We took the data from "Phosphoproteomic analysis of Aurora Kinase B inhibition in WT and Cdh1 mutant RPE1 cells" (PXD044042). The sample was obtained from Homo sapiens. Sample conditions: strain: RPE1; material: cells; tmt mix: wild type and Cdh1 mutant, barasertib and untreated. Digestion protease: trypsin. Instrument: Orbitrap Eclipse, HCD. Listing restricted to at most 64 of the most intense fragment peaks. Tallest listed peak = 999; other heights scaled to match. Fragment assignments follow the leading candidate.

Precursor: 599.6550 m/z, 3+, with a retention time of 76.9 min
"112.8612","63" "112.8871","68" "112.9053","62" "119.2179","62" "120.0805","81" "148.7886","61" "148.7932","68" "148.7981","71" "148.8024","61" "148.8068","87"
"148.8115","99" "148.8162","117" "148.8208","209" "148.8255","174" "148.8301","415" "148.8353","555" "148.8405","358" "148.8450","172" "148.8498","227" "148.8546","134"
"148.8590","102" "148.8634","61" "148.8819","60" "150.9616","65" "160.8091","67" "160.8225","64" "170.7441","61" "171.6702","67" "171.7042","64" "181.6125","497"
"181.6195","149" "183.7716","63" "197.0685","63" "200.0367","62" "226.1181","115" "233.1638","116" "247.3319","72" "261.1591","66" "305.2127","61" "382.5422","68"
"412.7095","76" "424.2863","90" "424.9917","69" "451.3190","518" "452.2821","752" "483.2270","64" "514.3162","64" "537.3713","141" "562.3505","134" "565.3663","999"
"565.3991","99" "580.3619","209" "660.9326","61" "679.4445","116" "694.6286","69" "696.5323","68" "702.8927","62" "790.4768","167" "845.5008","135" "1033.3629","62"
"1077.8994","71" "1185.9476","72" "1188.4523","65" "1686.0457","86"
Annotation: 451.3190 -> y1 +K(+304.21), 580.3619 -> y2 +E, 452.2821 -> b1 +(+304.21)-F, 565.3663 -> b2 +L, 790.4768 -> b4 +PQ, 562.3505 -> y2-H2O, 424.2863 -> a1, 537.3713 -> a2, 120.0805 -> immonium F, 305.2127 -> whole tag
Candidate: (+304.21)-FLPQLS(+79.97)M(+15.99)EK(+304.21) - very strong
PTMs: a TMTpro tag on the N-terminus, phosphorylation on S6, oxidation on M7 and a TMTpro tag on K9; Elemental formula: C66[13C]14H132N13[15N]4O24PS; Theoretical neutral mass: 1795.9441 Da; Precursor error: -0.5 ppm; Explained intensity: 34%; Backbone bonds with an ion: 5 of 8; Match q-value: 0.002; Protein's organism: Homo sapiens; Precursor neutral mass: 1795.943 Da; Residues whose order the peaks leave open: P3-Q4, L5-M7